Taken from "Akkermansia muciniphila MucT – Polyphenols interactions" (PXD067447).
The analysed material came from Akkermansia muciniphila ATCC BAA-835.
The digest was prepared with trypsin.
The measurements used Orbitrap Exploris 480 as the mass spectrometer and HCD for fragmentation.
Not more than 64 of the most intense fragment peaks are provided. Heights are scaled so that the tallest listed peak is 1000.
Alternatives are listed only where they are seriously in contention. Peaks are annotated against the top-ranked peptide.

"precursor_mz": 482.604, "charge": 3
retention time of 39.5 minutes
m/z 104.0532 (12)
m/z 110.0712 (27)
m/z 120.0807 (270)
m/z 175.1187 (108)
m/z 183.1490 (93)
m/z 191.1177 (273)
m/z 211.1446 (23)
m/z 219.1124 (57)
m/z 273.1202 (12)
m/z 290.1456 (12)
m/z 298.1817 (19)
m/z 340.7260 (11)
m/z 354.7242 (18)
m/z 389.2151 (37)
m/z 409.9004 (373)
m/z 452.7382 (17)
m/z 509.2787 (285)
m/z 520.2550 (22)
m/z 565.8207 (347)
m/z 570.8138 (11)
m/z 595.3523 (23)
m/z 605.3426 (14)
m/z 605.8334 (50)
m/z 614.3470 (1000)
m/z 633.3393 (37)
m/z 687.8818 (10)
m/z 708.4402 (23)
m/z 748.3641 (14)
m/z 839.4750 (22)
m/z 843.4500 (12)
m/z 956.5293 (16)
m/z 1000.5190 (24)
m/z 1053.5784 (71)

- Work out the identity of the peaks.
  - 104.0532: Imm-M
- 120.0807: Imm-F
- 175.1187: y1
- 183.1490: internal PI-CO
- 191.1177: a2
- 211.1446: internal PI
- 219.1124: b2
- 273.1202: y2-NH3
- 290.1456: y2
- 389.2151: y3
- 409.9004: y10³⁺
- 452.7382: y7²⁺
- 509.2787: y8²⁺
- 520.2550: y4
- 565.8207: y9²⁺
- 595.3523: internal PILRD
- 605.3426: y10-H2O²⁺
- 605.8334: y10-NH3²⁺
- 614.3470: y10²⁺
- 633.3393: y5
- 687.8818: y11²⁺
- 708.4402: internal PILRDL
- 748.3641: y6
- 1000.5190: y8-NH3

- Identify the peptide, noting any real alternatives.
  AFPILRDLMVDR (high, 99%)